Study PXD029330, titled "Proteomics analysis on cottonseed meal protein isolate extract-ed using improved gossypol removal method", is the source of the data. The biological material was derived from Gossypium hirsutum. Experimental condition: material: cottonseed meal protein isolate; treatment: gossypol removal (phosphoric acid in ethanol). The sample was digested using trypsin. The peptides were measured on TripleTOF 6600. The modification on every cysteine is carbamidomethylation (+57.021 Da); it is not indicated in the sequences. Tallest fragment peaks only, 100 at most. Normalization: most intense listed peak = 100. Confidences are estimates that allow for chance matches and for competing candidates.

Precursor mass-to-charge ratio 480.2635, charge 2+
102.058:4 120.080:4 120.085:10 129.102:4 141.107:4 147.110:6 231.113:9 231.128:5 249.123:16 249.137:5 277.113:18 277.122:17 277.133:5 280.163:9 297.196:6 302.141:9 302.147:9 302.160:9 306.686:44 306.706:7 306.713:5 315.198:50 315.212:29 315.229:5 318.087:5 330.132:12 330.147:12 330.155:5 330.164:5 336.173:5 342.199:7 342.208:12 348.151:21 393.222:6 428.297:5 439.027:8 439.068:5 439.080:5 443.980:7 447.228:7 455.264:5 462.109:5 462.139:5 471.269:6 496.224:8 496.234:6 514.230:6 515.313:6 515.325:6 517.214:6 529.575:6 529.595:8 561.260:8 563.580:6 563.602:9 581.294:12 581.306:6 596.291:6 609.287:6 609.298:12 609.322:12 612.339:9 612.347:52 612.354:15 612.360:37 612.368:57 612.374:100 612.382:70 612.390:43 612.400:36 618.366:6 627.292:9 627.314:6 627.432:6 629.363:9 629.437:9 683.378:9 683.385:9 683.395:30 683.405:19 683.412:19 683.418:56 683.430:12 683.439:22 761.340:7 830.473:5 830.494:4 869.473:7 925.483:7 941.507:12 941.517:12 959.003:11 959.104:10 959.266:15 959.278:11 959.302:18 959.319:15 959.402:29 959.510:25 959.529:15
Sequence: EFAPSIPAK
Chance of being right: 99%
Chemical formula: C45H70N10O13
Precursor error: +0.1 ppm
Matched intensity: 25%
Bond coverage: 6 of 8
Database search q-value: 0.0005
Neutral mass: 958.512 Da
Residues whose order the peaks leave open: S5-I6, P7-A8
Fragment matches: 147.110 (y1+), 315.198 (y3+), 515.313 (y5+), 612.374 (y6+), 306.686 (y6++), 683.412 (y7+), 342.208 (y7++), 830.473 (y8+), 277.122 (b2+), 348.151 (b3+), 129.102 (y1-H2O+), 330.147 (b3-H2O+), 514.230 (b5-H2O+), 627.314 (b6-H2O+), 249.123 (a2+), 959.510 (prec+), 120.080 (immonium F)